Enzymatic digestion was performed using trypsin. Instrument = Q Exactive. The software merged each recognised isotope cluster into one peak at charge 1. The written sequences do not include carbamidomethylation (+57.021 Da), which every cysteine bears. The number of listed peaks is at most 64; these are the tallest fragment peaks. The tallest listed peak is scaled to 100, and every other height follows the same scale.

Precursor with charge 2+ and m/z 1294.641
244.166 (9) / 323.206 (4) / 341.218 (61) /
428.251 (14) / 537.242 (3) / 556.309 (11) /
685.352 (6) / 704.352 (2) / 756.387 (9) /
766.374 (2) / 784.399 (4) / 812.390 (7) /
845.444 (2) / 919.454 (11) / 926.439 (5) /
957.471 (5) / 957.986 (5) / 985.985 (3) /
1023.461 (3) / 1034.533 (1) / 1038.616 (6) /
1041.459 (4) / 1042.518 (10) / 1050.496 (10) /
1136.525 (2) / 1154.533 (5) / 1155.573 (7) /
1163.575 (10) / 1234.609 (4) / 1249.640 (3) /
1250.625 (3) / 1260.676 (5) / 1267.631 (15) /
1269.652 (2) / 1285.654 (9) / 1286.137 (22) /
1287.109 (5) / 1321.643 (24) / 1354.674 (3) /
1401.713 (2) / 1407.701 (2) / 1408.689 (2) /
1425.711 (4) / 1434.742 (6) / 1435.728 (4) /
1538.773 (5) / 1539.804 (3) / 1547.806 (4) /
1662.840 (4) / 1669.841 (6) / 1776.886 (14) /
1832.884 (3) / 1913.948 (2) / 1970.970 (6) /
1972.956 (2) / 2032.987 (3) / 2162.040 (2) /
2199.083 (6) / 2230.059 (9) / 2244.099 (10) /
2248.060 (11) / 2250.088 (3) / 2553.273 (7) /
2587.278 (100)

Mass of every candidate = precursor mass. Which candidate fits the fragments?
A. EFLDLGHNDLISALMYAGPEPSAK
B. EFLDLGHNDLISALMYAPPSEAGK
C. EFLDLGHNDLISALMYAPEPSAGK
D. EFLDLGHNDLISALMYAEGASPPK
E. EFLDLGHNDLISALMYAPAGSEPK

Selected: D, EFLDLGHNDLISALMYAEGASPPK.

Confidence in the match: confident
Interpreted peaks: 244.17 y2 | 323.21 y3-H2O | 341.22 y3 | 428.25 y4 | 556.31 y6 | 685.35 y7 | 704.35 b13-H2O++ | 756.39 y8 | 784.40 a7 | 812.39 b7 | 919.45 y9 | 926.44 b8 | 957.47 y18++ | 985.99 y19++ | 1023.46 b9-H2O | 1041.46 b9 | 1042.52 y20++ | 1050.50 y10 | 1136.53 b10-H2O | 1154.53 b10 | 1163.58 y11 | 1234.61 y12 | 1249.64 b11-H2O | 1250.63 b11-NH3 | 1267.63 b11 | 1285.65 prec-H2O++ | 1286.14 prec-NH3++ | 1321.64 y13 | 1354.67 b12 | 1407.70 b13-H2O | 1408.69 b13-NH3 | 1425.71 b13 | 1434.74 y14 | 1538.77 b14 | 1547.81 y15 | 1662.84 y16 | 1669.84 b15 | 1776.89 y17 | 1832.88 b16 | 1913.95 y18 | 1970.97 y19 | 2032.99 b18 | 2199.08 y21 | 2230.06 b21-H2O | 2248.06 b21